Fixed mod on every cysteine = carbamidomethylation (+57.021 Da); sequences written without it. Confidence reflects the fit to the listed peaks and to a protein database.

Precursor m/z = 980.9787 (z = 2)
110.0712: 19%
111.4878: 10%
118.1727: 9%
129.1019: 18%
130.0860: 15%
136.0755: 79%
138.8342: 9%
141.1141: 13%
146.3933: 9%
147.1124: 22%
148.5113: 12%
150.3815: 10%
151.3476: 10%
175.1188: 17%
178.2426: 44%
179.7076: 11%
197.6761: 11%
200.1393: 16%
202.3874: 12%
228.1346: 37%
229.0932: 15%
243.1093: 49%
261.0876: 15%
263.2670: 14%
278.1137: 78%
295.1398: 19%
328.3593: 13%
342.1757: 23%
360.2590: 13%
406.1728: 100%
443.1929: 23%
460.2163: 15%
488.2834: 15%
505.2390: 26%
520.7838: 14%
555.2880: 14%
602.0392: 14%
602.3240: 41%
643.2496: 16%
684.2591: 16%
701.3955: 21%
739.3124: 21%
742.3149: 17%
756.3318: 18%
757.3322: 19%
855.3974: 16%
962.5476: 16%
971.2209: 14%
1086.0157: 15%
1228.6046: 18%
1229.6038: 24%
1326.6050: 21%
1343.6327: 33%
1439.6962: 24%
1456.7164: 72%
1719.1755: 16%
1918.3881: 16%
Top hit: YNQVIDAW[+31.9898]THVNNNLK
ID confidence: 0.85
Precursor mass error: -0.5 ppm
Intensity explained: 60%
Cleavages seen: 9 of 15
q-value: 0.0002
Protein: DNA-directed RNA polymerase subunit beta' (rpoC, A0A2G9IHY2)
Species: Prevotella intermedia
Measured neutral mass: 1959.943 Da
Residues whose order the peaks leave open: Y1-N2, A7-H10, N13-L15
Interpreted peaks: 110.0712 = Imm-H | 129.1019 = y1-H2O | 130.0860 = y1-NH3 | 136.0755 = Imm-Y | 147.1124 = y1 | 200.1393 = int QV-CO | 228.1346 = int QV | 229.0932 = int NN | 243.1093 = int NQ | 261.0876 = b2-NH3 | 278.1137 = b2 | 342.1757 = int NQV | 406.1728 = b3 | 488.2834 = y4 | 505.2390 = b4 | 602.3240 = y5 | 701.3955 = y6 | 1228.6046 = y10 | 1229.6038 = y10 isotope | 1326.6050 = y11-NH3 | 1343.6327 = y11 | 1439.6962 = y12-NH3 | 1456.7164 = y12

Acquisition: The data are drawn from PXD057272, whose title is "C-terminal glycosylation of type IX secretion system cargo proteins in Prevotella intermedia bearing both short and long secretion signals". The sample was taken from Prevotella intermedia ATCC 25611 = DSM 20706. Cleavage enzyme: trypsin. Spectra were acquired on Orbitrap Fusion Lumos.